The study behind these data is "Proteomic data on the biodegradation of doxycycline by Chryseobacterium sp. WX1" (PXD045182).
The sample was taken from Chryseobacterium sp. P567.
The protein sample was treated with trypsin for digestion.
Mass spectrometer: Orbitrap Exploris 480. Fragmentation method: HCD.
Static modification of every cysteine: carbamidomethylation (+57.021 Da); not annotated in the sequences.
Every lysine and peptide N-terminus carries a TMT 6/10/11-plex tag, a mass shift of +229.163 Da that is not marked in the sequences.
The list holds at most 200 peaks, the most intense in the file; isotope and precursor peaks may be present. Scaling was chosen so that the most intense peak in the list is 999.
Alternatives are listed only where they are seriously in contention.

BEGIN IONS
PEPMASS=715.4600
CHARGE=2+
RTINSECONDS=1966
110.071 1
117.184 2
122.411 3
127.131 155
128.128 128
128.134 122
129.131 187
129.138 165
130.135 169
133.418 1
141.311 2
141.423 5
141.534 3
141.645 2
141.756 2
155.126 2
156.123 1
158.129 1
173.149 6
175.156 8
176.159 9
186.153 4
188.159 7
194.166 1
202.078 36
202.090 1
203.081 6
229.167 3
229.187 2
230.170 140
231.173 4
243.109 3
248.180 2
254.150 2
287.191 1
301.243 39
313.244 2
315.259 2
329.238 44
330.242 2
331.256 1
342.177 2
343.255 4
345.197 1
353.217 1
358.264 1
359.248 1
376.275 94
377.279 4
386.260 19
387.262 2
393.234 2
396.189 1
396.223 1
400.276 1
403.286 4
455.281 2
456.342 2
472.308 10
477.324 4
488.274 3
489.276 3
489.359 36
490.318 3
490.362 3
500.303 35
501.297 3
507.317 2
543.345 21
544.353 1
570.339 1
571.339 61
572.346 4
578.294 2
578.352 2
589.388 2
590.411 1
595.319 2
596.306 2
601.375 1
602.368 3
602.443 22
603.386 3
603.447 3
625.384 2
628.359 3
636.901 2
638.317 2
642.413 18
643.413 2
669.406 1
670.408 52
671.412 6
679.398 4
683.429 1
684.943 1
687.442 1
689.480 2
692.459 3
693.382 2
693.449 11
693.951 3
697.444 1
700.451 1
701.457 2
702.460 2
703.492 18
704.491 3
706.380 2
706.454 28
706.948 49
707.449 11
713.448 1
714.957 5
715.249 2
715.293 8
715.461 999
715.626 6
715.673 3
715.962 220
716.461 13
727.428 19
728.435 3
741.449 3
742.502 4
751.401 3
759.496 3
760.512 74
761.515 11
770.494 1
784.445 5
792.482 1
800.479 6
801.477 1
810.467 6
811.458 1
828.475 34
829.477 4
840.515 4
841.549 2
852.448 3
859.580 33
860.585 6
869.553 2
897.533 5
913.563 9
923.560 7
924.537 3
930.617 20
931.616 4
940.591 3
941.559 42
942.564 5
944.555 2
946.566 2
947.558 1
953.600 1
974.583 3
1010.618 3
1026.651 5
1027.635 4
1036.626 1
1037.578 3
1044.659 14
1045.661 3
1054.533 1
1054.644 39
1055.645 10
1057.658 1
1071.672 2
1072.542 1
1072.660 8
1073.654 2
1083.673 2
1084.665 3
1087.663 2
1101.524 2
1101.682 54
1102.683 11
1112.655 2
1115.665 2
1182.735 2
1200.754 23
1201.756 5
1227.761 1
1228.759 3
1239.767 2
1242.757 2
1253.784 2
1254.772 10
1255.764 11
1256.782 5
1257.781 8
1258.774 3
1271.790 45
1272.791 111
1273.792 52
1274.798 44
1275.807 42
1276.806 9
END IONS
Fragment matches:
376.28	y1
489.36	y2
602.44	y3
703.49	y4
760.51	y5
859.58	y6
930.62	y7
1044.66	y8
1101.68	y9
329.24	b1
386.26	b2
500.30	b3
571.34	b4
670.41	b5
727.43	b6
828.48	b7
941.56	b8
1054.64	b9
359.25	y1-NH3
742.50	y5-H2O
1026.65	y8-H2O
1027.64	y8-NH3
1083.67	y9-H2O
1084.67	y9-NH3
810.47	b7-H2O
924.54	b8-NH3
1036.63	b9-H2O
301.24	a1
358.26	a2
472.31	a3
543.35	a4
642.41	a5
800.48	a7
913.56	a8
706.45	precursor-H2O^2
706.95	precursor-NH3^2
715.46	precursor^2
243.11	int(GNA)
342.18	int(GNAV)
230.17	intact tag
127.13	reporter
128.13	reporter
128.13	reporter
129.13	reporter
129.14	reporter
130.14	reporter
231.17	intact tag+i
330.24	b1+i
377.28	y1+i
387.26	b2+i
490.36	y2+i
544.35	a4+i
572.35	b4+i
603.45	y3+i
643.41	a5+i
671.41	b5+i
704.49	y4+i
707.45	precursor-NH3^2+i
715.96	precursor^2+i
716.46	precursor^2+2i
728.44	b6+i
761.52	y5+i
801.48	a7+i
829.48	b7+i
860.59	y6+i
931.62	y7+i
942.56	b8+i
1045.66	y8+i
1055.65	b9+i
1102.68	y9+i
Assignment: VGNAVGTLIK [99%]
Modified residues: only the fixed ones | Molecular formula: C59[13C]8H118N14[15N]2O17 | Calculated monoisotopic mass: 1428.9070 Da | Mass error: -1.1 ppm | Share of listed intensity explained: 82% | Protein: Uncharacterized protein (EU348_03895, A0A411DJ26)